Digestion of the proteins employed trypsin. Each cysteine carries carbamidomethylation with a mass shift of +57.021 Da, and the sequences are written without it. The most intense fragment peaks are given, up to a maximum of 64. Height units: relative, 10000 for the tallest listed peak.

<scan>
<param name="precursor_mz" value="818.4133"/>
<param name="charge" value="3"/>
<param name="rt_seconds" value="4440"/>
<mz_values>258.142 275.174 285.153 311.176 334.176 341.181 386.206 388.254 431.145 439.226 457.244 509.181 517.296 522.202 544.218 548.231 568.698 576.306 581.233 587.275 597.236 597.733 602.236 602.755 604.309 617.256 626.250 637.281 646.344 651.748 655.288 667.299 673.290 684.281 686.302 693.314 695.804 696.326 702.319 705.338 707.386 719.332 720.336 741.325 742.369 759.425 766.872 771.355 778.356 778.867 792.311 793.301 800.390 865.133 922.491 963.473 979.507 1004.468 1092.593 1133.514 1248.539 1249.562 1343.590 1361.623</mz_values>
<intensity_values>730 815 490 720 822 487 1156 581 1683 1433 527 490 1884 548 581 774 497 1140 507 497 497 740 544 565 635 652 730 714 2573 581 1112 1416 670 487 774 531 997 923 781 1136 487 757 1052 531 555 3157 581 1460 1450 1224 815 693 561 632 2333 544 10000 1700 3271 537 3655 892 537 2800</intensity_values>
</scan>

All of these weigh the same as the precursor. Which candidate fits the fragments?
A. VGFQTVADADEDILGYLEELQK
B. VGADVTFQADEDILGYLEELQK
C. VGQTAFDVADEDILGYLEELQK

Best fit: C
Counting the matched b and y ions gives 12 for A, 12 for B and 17 for C.

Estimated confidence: 0.99
Peak assignments:
m/z 258.142: y2-17
m/z 275.174: y2
m/z 285.153: b3
m/z 334.176: int LGY
m/z 386.206: b4
m/z 388.254: y3
m/z 439.226: b5-18
m/z 457.244: b5
m/z 517.296: y4
m/z 587.275: b6-17
m/z 604.309: b6
m/z 646.344: y5
m/z 702.319: b7-17
m/z 719.332: b7
m/z 759.425: y6
m/z 800.390: b8-18
m/z 922.491: y7
m/z 979.507: y8
m/z 1004.468: b10
m/z 1092.593: y9
m/z 1133.514: b11
m/z 1248.539: b12
m/z 1343.590: b13-18
m/z 1361.623: b13